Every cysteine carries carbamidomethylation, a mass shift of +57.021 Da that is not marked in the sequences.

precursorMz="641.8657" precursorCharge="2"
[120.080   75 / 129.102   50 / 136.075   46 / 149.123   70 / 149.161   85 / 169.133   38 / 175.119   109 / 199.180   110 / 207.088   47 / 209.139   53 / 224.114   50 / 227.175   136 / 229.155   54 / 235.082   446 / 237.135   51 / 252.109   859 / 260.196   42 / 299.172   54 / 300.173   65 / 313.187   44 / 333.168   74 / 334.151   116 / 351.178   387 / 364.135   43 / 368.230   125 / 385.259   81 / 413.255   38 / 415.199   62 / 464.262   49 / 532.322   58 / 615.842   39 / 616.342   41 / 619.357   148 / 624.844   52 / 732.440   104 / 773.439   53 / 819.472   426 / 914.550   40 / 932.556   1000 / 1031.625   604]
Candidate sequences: {"NHVLSLSFPIR": "99%"}
PTMs: none
Elemental formula: C59H95N17O15
Monoisotopic mass: 1281.7194 Da
Precursor mass error: -2.0 ppm
Cleavages seen: 8 of 10
Precursor neutral mass: 1281.717 Da
Peptide ends: one end was not made by the enzyme
Stretches of unproven order: N1-H2, P9-I10
Interpreted peaks:
175.119	y(1)+
385.259	y(3)+
532.322	y(4)+
619.357	y(5)+
732.440	y(6)+
819.472	y(7)+
932.556	y(8)+
1031.625	y(9)+
252.109	b(2)+
351.178	b(3)+
464.262	b(4)+
368.230	y(3)-NH3+
914.550	y(8)-H2O+
235.082	b(2)-NH3+
333.168	b(3)-H2O+
334.151	b(3)-NH3+
224.114	a(2)+
209.139	internal-HV-CO
237.135	internal-HV
120.080	Imm-F

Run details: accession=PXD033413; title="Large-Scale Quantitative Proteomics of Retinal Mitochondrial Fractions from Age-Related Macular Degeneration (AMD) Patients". The sample comes from Homo sapiens. The sample: material: retinal pigment epithelium, organelle-enriched fraction; clinical group: no AMD (Minnesota Grading System stage 1). Enzyme used for proteolysis: trypsin. Recorded on Orbitrap Fusion Lumos.